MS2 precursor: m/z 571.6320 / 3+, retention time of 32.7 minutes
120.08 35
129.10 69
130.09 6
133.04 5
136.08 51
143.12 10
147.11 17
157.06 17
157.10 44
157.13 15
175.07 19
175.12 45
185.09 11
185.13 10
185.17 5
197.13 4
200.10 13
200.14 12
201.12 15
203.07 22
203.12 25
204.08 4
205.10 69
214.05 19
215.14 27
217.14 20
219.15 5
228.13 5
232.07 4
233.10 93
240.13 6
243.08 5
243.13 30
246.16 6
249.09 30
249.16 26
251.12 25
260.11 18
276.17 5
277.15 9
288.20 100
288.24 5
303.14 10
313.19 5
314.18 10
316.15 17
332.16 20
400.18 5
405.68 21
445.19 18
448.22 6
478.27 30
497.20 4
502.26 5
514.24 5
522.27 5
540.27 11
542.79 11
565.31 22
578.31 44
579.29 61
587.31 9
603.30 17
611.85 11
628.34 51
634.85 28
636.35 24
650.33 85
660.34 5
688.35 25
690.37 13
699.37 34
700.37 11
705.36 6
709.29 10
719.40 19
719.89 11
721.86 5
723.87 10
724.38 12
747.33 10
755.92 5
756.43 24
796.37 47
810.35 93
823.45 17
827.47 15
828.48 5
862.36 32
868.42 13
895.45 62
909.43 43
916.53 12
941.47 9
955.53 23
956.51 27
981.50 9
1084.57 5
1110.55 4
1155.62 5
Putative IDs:
* SDIEIAQEAKPQDIR (prob. 0.99)
Modified residues: none | Monoisotopic mass: 1711.8741 Da | Precursor mass error: +0.1 ppm | Matched intensity: 23% | Residues whose order the peaks leave open: S1-D2, A9-K10, P11-D13
Annotation: a2 at 175.07, y1 at 175.12, b2 at 203.07, y2 at 288.20, internal IAQ at 313.19, b3 at 316.15, internal AQEA at 400.18, b4 at 445.19, b5-H2O at 540.27, y9++ at 542.79, y10++ at 578.31, y5 at 628.34, y11++ at 634.85, y12-H2O++ at 690.37, y12++ at 699.37, y13++ at 755.92, y7 at 827.47, y8 at 956.51, y9 at 1084.57, y10 at 1155.62
Looks chimeric with: TM(+15.99)VC(+57.02)AGGYIR/2 at m/z 572.27, with b2 at 249.09, y5 at 565.31, y6 at 636.35, y7 at 796.37, y8 at 895.45

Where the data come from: For digestion, trypsin was used.